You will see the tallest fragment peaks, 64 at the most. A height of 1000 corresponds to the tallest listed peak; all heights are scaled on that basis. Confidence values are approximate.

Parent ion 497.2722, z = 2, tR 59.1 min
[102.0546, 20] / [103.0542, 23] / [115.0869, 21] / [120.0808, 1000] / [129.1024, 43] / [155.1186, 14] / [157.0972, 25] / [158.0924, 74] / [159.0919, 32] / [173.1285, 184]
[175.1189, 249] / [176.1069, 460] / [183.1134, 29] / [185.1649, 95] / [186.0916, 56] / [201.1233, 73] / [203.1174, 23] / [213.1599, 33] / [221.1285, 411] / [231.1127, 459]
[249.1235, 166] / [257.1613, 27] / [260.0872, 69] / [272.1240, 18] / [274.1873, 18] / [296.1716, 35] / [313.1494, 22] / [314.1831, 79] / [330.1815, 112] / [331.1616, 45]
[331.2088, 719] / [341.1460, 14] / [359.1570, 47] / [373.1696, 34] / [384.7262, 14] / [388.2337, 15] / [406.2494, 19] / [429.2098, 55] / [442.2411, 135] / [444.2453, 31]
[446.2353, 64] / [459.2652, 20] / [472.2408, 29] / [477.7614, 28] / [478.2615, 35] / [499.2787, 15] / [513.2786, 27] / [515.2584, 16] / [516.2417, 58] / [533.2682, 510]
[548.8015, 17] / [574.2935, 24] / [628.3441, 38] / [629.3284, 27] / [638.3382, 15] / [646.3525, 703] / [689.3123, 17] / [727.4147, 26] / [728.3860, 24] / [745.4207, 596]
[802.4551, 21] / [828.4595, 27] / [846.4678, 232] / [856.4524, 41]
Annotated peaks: {"175.1189": "y(1) +R", "274.1873": "y(2) +V", "331.2088": "y(3) +G", "446.2353": "y(4) +D", "533.2682": "y(5) +S", "646.3525": "y(6) +L", "745.4207": "y(7) +V", "846.4678": "y(8) +T", "249.1235": "b(2) +FT", "158.0924": "y(1)-NH3", "257.1613": "y(2)-NH3", "314.1831": "y(3)-NH3", "429.2098": "y(4)-NH3", "515.2584": "y(5)-H2O", "516.2417": "y(5)-NH3", "628.3441": "y(6)-H2O", "629.3284": "y(6)-NH3", "727.4147": "y(7)-H2O", "828.4595": "y(8)-H2O", "231.1127": "b(2)-H2O", "330.1815": "b(3)-H2O", "221.1285": "a(2)", "129.1024": "int. GV-CO", "157.0972": "int. GV", "173.1285": "int. TV-CO", "183.1134": "int. TV-H2O", "185.1649": "int. VL-CO", "201.1233": "int. TV", "213.1599": "int. VL", "260.0872": "int. SDG", "272.1240": "int. DGV", "359.1570": "int. SDGV", "373.1696": "int. LSDG", "120.0808": "Imm-F"}
Matches:
- FTVLSDGVR (confidence 0.99)
Mods: none
Formula: C44H72N12O14
Calculated monoisotopic mass: 992.5291 Da
Error: +0.8 ppm
Protein match: Aspartate carbamoyltransferase regulatory chain (pyrI, A0A558G871)
Precursor neutral mass: 992.530 Da

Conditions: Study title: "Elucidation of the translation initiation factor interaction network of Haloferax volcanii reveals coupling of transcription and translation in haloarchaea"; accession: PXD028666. The sample was taken from Haloferax volcanii. Conditions of this sample: material: cytoplasmic extract, nickel affinity eluate; extract: His6-tag co-affinity isolation, tryptic digest. Enzyme used for proteolysis: trypsin. The measurements used LTQ Orbitrap Velos as the mass spectrometer and HCD for fragmentation.